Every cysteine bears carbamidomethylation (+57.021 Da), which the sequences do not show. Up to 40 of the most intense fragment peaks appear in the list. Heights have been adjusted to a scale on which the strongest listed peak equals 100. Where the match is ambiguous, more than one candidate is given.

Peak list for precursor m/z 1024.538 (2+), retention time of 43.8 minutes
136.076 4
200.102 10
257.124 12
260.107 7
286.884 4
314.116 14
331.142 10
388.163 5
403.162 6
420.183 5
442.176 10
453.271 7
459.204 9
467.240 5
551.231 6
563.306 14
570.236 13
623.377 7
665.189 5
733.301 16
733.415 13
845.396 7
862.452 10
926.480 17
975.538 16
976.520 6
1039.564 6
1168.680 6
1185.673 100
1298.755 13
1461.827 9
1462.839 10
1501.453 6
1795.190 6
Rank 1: QAMQQYIPILEGISTDLK [almost certain, 99%]
Elemental formula: C91H150N22O29S
Calculated mass: 2047.0660 Da
Intensity explained: 82%
Cleavages seen: 10 of 17
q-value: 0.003
Measured neutral mass: 2047.061 Da
Annotation: y5 at 563.31, y7 at 733.42, y8 at 862.45, y9 at 975.54, y11 at 1185.67, y12 at 1298.76, y13 at 1461.83, b2 at 200.10, b3 at 331.14, b4 at 459.20, b3-NH3 at 314.12, b4-NH3 at 442.18, b5-NH3 at 570.24, b6-NH3 at 733.30, b7-H2O at 845.40, internal-QQ at 257.12, internal-MQ at 260.11, internal-MQQ at 388.16, internal-PILE at 453.27, internal-MQQY at 551.23, internal-PILEGI at 623.38, Imm-Y at 136.08, y13 13C at 1462.84

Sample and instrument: The protease used was trypsin. The fragmentation method was HCD, and the measurements were made on Q Exactive HF.